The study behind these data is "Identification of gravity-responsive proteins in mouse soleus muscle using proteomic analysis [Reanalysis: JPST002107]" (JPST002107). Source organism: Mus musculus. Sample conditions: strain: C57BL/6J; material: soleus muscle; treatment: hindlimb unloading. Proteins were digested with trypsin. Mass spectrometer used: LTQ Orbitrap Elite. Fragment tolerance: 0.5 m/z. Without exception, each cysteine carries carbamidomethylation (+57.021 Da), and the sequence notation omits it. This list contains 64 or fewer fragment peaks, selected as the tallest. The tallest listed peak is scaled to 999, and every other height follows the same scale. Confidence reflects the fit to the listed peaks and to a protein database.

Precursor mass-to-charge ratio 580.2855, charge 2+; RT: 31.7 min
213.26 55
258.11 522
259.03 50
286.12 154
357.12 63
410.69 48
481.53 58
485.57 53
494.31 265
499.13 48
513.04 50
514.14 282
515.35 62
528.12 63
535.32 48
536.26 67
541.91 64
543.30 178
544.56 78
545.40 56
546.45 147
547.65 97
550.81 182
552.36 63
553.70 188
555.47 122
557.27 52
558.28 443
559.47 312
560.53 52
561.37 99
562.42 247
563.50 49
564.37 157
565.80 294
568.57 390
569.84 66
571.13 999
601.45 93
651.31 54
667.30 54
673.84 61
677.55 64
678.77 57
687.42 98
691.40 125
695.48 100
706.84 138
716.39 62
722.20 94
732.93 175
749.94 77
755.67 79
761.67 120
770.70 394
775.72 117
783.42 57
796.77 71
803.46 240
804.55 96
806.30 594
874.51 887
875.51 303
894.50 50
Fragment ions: 601.45 y4, 716.39 y5, 803.46 y6, 874.51 y7, 494.31 y8^2+, 286.12 b2, 357.12 b3, 722.20 b6, 258.11 a2, 571.13 prec-H2O^2+, 804.55 y6 M+1, 875.51 y7 M+1
Candidates, best first: {"[Carbamyl]-EIASDYKYK": "moderate, 65%"}
Neutral mass: 1158.556 Da